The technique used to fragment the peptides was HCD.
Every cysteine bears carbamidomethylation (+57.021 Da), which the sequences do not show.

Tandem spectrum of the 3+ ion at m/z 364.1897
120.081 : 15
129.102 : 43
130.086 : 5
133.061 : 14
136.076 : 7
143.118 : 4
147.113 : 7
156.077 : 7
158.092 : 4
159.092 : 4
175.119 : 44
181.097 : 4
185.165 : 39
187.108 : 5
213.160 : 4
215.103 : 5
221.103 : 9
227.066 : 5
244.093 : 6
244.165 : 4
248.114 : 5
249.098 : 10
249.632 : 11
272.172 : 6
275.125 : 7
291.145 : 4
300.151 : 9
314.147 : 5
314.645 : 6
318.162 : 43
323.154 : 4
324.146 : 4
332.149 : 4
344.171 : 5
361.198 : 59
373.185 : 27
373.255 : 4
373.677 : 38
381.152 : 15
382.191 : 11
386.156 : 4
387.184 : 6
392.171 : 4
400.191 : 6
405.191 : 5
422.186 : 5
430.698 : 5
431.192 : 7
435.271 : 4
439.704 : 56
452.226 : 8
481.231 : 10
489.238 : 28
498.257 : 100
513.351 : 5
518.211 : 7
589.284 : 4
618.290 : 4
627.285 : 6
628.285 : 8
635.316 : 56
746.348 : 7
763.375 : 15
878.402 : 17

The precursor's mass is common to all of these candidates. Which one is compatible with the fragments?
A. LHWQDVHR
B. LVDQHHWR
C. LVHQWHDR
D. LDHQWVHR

B, i.e. LVDQHHWR. The counts of b and y ions that match are 2 for A, 12 for B, 5 for C and 2 for D.

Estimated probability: 99%
Marked peaks: 498.257 [y3], 361.198 [y2], 635.316 [y4], 439.704 [y6(2+)], 175.119 [y1], 318.162 [y4(2+)], 185.165 [a2], 373.677 [y5-NH3(2+)], 489.238 [y7(2+)], 878.402 [y6], 381.152 [int DQH], 763.375 [y5], 382.191 [y5(2+)], 249.632 [y3(2+)], 481.231 [y3-NH3], 431.192 [y6-NH3(2+)], 518.211 [int DQHH], 746.348 [y5-NH3], 275.125 [int HH], 244.093 [int DQ], 187.108 [int VD-CO], 430.698 [y6-H2O(2+)], 344.171 [y2-NH3], 215.103 [int VD], 324.146 [int HW], 159.092 [imm. W], 158.092 [y1-NH3], 618.290 [y4-NH3], 213.160 [b2]